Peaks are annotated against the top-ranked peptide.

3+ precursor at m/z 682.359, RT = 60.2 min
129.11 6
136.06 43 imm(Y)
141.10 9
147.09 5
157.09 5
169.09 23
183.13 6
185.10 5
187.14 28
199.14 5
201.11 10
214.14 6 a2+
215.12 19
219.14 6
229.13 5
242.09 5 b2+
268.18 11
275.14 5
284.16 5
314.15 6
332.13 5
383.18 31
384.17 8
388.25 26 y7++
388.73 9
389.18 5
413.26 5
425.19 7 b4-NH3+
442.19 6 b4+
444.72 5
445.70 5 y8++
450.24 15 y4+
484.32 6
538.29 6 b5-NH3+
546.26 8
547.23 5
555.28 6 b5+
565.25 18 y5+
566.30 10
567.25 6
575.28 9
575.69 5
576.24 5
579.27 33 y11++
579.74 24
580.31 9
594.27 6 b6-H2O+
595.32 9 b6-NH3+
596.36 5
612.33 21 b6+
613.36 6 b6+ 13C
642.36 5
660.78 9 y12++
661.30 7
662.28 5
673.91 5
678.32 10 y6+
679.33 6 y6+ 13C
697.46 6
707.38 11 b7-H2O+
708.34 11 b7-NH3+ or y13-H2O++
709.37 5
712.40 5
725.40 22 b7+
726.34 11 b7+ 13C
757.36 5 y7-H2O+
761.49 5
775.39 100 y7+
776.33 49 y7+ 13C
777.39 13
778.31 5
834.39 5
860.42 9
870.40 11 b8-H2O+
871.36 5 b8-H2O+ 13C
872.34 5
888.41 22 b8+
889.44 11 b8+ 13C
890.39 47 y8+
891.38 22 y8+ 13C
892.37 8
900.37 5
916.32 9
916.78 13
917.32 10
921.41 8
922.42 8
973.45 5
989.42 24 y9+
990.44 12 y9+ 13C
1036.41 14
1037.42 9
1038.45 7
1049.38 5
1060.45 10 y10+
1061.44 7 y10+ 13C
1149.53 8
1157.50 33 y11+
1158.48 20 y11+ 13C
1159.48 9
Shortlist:
1) QIAELGIYPAVDPLDSTSR (confidence 65%)
2) QIAEIGIYPAVDPLDSTSR (confidence 35%)

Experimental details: The sample: organism: marine plankton community; material: filtered near-surface seawater particles. The protease here was trypsin. Note that the instrument was Orbitrap Fusion. Low-resolution MS/MS; allow 0.5 m/z on fragment masses.